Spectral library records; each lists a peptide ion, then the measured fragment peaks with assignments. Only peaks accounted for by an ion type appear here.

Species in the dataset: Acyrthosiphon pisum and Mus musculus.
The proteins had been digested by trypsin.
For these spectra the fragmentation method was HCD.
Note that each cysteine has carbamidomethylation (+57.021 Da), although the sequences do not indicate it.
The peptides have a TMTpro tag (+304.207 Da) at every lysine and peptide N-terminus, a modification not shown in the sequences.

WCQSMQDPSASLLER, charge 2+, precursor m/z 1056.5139
* [175.119, 10] y1+
* [305.215, 6] intact tag
* [463.299, 5] a1+
* [491.294, 8] b1+
* [617.362, 2] y5+
* [623.329, 2] a2+
* [651.323, 4] b2+
* [779.383, 5] b3+
* [854.474, 4] y8-H2O+
* [855.460, 3] y8-NH3+
* [866.415, 4] b4+
* [872.483, 100] y8+
* [987.511, 3] y9+
* [997.455, 4] b5+
* [1047.508, 2] parent-H2O++
* [1098.544, 2] y10-NH3+
* [1115.571, 2] y10+
* [1125.515, 3] b6+
* [1240.542, 19] b7+
* [1246.611, 2] y11+
* [1333.642, 4] y12+
* [1461.699, 2] y13+
* [1621.732, 5] y14+
How sure: 99%

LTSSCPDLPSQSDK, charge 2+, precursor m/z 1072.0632
* [305.215, 22] intact tag
* [390.304, 12] a1+
* [418.299, 36] b1+
* [451.320, 42] y1+
* [519.347, 18] b2+
* [566.347, 11] y2+
* [606.379, 13] b3+
* [653.379, 23] y3+
* [665.416, 5] a4+
* [675.400, 5] b4-H2O+
* [693.411, 17] b4+
* [781.438, 9] y4+
* [825.446, 20] a5+
* [835.431, 9] b5-H2O+
* [853.441, 40] b5+
* [868.470, 9] y5+
* [947.513, 6] y6-H2O+
* [965.523, 100] y6+
* [1065.521, 70] b7+
* [1078.607, 39] y7+
* [1150.612, 8] a8+
* [1178.606, 44] b8+
* [1290.686, 38] y9+
* [1450.720, 7] y10+
* [1537.752, 5] y11+
* [1624.782, 6] y12+
* [1692.810, 7] b13+
* [1725.830, 7] y13+
How sure: 99%

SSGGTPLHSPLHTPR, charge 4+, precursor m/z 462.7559
* [110.071, 100] immonium H
* [175.119, 24] y1+
* [272.172, 14] y2+
* [305.214, 15] intact tag
* [348.203, 5] int PLH
* [373.219, 12] y3+
* [385.553, 5] y10+++
* [392.246, 11] b1+
* [472.757, 12] y8++
* [479.278, 8] b2+
* [510.278, 13] y4+
* [536.301, 13] b3+
* [564.801, 7] b9++
* [565.330, 5] a4+
* [593.321, 41] b4+
* [666.374, 8] a5+
* [676.354, 7] b5-H2O+
* [694.369, 14] b5+
* [702.405, 6] y6-H2O+
* [720.415, 51] y6+
* [807.447, 32] y7+
* [944.508, 10] y8+
How sure: 99%

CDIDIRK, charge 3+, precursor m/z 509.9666
* [304.214, 2] y2++
* [305.215, 14] intact tag
* [352.243, 3] y3-NH3++
* [360.756, 100] y3++
* [451.320, 16] y1+
* [465.245, 6] b1+
* [474.812, 10] y5++
* [580.272, 33] b2+
* [590.395, 10] y2-NH3+
* [693.356, 6] b3+
* [703.479, 3] y3-NH3+
* [720.505, 3] y3+
* [808.383, 65] b4+
* [818.505, 3] y4-NH3+
How sure: 99%

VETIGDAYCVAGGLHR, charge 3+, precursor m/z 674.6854
* [110.071, 23] immonium H
* [136.076, 97] immonium Y
* [158.092, 4] y1-NH3+
* [175.119, 37] y1+
* [232.111, 13] int CV-CO
* [244.093, 5] int GDA
* [260.106, 5] int CV
* [286.140, 9] int IGD
* [295.151, 8] y2-NH3+
* [305.214, 7] intact tag
* [312.178, 8] y2+
* [324.101, 6] int YC
* [376.288, 4] a1+
* [404.283, 22] b1+
* [482.283, 8] y4+
* [522.278, 5] y5-NH3+
* [533.326, 37] b2+
* [539.305, 46] y5+
* [593.314, 6] y6-NH3+
* [606.379, 5] a3+
* [610.342, 93] y6+
* [616.363, 32] b3-H2O+
* [634.373, 100] b3+
* [709.410, 57] y7+
* [719.463, 5] a4+
* [729.447, 8] b4-H2O+
* [747.457, 25] b4+
* [804.479, 12] b5+
* [852.415, 6] y8-NH3+
* [869.441, 66] y8+
* [919.506, 63] b6+
* [990.543, 53] b7+
* [1032.505, 22] y9+
* [1103.542, 7] y10+
* [1153.607, 11] b8+
* [1275.590, 8] y12+
* [1276.593, 9] y12+ isotope
How sure: 99%